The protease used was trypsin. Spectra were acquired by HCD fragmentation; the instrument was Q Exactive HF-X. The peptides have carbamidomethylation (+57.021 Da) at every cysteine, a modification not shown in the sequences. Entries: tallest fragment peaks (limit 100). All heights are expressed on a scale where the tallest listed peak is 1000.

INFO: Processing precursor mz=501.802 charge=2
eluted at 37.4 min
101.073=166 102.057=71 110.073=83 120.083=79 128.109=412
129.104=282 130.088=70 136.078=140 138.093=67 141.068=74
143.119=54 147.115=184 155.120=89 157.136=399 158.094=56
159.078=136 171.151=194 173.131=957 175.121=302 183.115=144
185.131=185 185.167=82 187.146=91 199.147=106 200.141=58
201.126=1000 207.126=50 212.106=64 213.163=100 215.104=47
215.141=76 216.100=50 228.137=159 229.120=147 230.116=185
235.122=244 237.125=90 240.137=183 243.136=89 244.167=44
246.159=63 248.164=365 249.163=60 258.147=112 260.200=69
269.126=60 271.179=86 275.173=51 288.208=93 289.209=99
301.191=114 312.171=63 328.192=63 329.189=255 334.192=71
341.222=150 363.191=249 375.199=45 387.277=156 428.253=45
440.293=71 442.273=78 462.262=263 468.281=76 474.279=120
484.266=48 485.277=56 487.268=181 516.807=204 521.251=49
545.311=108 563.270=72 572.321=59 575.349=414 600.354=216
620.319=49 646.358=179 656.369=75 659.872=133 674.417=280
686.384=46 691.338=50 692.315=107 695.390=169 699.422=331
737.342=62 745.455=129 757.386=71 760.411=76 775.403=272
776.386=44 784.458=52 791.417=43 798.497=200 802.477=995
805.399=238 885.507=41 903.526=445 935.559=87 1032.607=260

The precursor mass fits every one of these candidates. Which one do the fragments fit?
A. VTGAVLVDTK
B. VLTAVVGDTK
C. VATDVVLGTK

Answer: A
Series b and y, matched ions: 12 for A, 5 for B and 3 for C.

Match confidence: secure
Peaks accounted for: 129.104 -> y1-18, 130.088 -> y1-17, 147.115 -> y1, 173.131 -> a2, 183.115 -> b2-18, 201.126 -> b2, 212.106 -> internal TGA-18, 228.137 -> internal GAV, 230.116 -> internal TGA, 240.137 -> b3-18, 248.164 -> y2, 258.147 -> b3, 301.191 -> a4, 328.192 -> internal LVD, 329.189 -> b4, 341.222 -> internal GAVL, 363.191 -> y3, 428.253 -> b5, 462.262 -> y4, 575.349 -> y5, 674.417 -> y6, 745.455 -> y7, 802.477 -> y8, 903.526 -> y9
Probable second peptide in the scan: LAGTQPHVVIGTPGR, charge 3, m/z 501.63; its peaks: 175.121 -> y1, 185.131 -> b2, 487.268 -> y5, 600.354 -> y6, 699.422 -> y7, 798.497 -> y8, 935.559 -> y9, 1032.607 -> y10